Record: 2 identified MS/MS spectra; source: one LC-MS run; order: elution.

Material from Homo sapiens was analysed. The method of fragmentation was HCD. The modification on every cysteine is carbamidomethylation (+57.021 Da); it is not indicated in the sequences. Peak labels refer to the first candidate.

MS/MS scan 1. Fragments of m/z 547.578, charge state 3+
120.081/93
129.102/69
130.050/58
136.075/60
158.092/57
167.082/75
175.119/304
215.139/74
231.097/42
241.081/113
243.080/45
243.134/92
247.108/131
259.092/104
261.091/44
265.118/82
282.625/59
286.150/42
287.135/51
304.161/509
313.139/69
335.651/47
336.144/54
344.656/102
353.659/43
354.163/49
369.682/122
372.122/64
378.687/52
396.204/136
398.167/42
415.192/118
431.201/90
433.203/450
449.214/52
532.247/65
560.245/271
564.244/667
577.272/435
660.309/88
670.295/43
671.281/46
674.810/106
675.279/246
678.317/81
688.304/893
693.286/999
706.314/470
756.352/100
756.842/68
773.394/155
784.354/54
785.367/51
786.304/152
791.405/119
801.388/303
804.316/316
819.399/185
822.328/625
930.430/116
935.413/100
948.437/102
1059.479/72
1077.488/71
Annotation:
| m/z | ion |
|---|---|
| 136.08 | imm(Y) |
| 158.09 | y1-NH3 |
| 175.12 | y1 |
| 215.14 | int(LE-CO) |
| 231.10 | int(EE-CO) |
| 241.08 | int(EE-H2O) |
| 243.08 | int(EM-H2O) |
| 243.13 | int(LE) |
| 259.09 | int(EE) |
| 261.09 | int(EM) |
| 265.12 | a2 |
| 282.63 | y4²⁺ |
| 286.15 | y2-H2O |
| 287.14 | y2-NH3 |
| 304.16 | y2 |
| 344.66 | b5-H2O²⁺ |
| 353.66 | b5²⁺ |
| 415.19 | y3-H2O |
| 431.20 | b3-H2O |
| 433.20 | y3 |
| 449.21 | b3 |
| 560.25 | b4-H2O |
| 564.24 | y4 |
| 577.27 | int(YREQ) |
| 674.81 | y10²⁺ |
| 675.28 | y5-H2O |
| 678.32 | a5 |
| 688.30 | b5-H2O |
| 693.29 | y5 |
| 706.31 | b5 |
| 791.41 | a6 |
| 801.39 | b6-H2O |
| 804.32 | y6-H2O |
| 819.40 | b6 |
| 822.33 | y6 |
| 930.43 | b7-H2O |
| 935.41 | y7 |
| 948.44 | b7 |
| 1059.48 | b8-H2O |
| 1077.49 | b8 |
Leading candidate: Q[Deamidated]YREQLEEMEER, probability 99%

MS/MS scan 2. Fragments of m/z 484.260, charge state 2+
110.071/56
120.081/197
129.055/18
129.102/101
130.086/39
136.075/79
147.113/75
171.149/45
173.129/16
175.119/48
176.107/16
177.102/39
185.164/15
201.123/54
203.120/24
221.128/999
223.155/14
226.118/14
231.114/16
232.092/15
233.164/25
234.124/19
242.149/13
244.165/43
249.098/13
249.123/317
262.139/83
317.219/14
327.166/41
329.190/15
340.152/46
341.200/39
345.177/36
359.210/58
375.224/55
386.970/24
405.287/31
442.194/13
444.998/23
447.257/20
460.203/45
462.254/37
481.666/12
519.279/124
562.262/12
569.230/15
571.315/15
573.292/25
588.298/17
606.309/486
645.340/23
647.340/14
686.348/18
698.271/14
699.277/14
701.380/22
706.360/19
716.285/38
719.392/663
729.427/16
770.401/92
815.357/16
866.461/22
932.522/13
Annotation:
| m/z | ion |
|---|---|
| 120.08 | imm(F) |
| 129.10 | y1-H2O |
| 130.09 | y1-NH3 |
| 147.11 | y1 |
| 173.13 | int(IS-CO) |
| 201.12 | int(IS) |
| 221.13 | a2 |
| 231.11 | b2-H2O |
| 232.09 | int(SGS) |
| 249.12 | b2 |
| 262.14 | y2 |
| 345.18 | int(ISGS) |
| 375.22 | y3 |
| 462.25 | y4 |
| 519.28 | y5 |
| 588.30 | y6-H2O |
| 606.31 | y6 |
| 701.38 | y7-H2O |
| 719.39 | y7 |
| 866.46 | y8 |
Leading candidate: TFISGSLDK, probability 90%